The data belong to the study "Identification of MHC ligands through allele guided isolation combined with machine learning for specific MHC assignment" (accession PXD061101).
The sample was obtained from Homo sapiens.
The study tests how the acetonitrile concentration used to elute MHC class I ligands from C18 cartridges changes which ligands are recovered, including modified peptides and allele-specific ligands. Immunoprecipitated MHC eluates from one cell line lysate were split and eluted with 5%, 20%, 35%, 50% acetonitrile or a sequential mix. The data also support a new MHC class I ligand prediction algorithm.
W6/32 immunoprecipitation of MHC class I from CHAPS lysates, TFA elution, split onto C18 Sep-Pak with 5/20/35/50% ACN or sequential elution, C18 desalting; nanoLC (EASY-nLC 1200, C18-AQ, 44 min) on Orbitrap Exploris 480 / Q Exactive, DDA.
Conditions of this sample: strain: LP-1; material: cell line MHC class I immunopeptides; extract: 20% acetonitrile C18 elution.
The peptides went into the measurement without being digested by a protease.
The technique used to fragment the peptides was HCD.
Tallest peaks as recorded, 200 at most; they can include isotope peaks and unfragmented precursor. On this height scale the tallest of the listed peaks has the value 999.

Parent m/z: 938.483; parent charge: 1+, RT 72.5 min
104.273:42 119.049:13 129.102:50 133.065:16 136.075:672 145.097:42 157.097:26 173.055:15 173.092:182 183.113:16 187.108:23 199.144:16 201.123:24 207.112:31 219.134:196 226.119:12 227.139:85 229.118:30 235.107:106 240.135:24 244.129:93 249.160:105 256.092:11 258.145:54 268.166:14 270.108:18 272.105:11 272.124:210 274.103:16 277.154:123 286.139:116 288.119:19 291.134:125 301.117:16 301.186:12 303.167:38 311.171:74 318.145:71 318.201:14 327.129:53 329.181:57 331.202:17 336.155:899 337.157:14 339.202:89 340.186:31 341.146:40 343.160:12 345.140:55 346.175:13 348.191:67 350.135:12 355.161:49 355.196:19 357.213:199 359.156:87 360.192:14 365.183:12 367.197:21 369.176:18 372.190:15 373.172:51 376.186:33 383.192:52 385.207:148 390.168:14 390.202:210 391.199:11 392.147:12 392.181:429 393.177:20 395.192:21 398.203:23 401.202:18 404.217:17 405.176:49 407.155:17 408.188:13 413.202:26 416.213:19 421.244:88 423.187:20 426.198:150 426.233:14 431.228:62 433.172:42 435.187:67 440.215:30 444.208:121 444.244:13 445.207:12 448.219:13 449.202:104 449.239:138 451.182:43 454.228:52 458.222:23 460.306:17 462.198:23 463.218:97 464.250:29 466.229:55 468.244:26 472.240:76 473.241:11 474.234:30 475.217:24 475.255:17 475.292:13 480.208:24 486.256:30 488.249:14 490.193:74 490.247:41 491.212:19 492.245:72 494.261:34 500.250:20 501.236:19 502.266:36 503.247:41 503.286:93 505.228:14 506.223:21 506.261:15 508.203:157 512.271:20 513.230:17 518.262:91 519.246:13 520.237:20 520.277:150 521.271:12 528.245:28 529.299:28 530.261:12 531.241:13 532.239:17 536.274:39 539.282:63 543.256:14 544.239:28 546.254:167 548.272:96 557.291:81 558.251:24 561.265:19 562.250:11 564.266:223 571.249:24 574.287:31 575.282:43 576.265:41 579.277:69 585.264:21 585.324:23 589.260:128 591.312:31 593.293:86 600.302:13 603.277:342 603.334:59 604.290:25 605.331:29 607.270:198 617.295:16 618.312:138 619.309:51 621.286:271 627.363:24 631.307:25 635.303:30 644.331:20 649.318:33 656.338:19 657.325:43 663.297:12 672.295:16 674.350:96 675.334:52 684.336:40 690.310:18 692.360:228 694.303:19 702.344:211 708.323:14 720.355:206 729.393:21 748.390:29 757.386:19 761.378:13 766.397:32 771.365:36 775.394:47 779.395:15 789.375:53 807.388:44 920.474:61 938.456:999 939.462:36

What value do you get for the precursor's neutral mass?
Multiplying (m/z − 1.00728) by 1 gives a neutral mass of 937.476 Da.

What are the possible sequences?
1. TAYLDGVSL	0.99

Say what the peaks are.
129.102 is int. GV-CO, 136.075 is immonium Y, 145.097 is a2, 157.097 is int. GV, 173.055 is int. DG, 173.092 is b2, 187.108 is int. VS, 201.123 is y2-H2O, 207.112 is int. AY-CO, 219.134 is y2, 226.119 is int. GVS-H2O, 229.118 is int. LD, 235.107 is int. AY, 244.129 is int. GVS, 249.160 is int. YL-CO, 272.124 is int. DGV, 277.154 is int. YL, 286.139 is int. LDG, 318.201 is y3, 336.155 is b3, 337.157 is b3 13C, 348.191 is int. AYL, 357.213 is y4-H2O, 359.156 is int. DGVS, 385.207 is int. LDGV, 392.181 is int. YLD, 421.244 is a4, 431.228 is b4-H2O, 449.202 is int. YLDG, 449.239 is b4, 463.218 is int. AYLD, 472.240 is y5-H2O, 473.241 is y5-H2O 13C, 490.247 is y5, 536.274 is a5, 546.254 is b5-H2O, 564.266 is b5, 585.324 is y6-H2O, 593.293 is a6, 603.277 is b6-H2O, 603.334 is y6, 621.286 is b6, 692.360 is a7, 702.344 is b7-H2O, 720.355 is b7, 748.390 is y7-H2O, 766.397 is y7, 779.395 is a8, 789.375 is b8-H2O, 807.388 is b8, 920.474 is parent-H2O

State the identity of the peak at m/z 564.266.
The signal at m/z 564.266 is annotated b5: the first 5 residues (TAYLD), charge 1+.